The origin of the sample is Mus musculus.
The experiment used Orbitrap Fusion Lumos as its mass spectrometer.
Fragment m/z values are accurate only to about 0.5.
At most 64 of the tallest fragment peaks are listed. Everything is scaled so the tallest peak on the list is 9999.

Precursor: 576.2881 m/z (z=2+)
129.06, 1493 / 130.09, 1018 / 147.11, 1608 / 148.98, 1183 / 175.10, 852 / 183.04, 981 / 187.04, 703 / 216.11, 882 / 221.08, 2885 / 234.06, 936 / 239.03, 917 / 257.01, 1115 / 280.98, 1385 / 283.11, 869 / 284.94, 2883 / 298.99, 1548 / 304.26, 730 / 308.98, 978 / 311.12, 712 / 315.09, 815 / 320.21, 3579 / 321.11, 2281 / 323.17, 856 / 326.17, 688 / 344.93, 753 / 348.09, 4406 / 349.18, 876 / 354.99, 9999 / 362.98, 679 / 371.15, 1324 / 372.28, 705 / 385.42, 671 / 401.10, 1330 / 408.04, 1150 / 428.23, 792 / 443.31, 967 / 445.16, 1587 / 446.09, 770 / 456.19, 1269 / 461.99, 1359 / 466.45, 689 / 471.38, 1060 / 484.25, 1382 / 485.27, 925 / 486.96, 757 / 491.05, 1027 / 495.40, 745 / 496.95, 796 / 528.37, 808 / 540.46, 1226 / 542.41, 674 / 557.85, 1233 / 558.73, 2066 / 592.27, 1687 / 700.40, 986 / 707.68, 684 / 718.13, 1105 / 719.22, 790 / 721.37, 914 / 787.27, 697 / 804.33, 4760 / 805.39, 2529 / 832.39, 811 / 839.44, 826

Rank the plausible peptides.
[Ammonia-loss]-QVHPDTGISSK
Certainty: secure, 99%
Other candidates: none close

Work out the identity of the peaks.
y1-H2O 129.06, y1 147.11, a2 183.04, y2-H2O 216.11, y2 234.06, a3 320.21, y3 321.11, b3 348.09, b4-NH3 428.23, b4 445.16, y9²⁺ 471.38, y6 592.27, y8-NH3 787.27, y8 804.33, y8+i 805.39

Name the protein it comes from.
H2B.U histone 2 (H2bu2, Q9D2U9), residues 48 to 58; number of other genes with the same peptide: 11.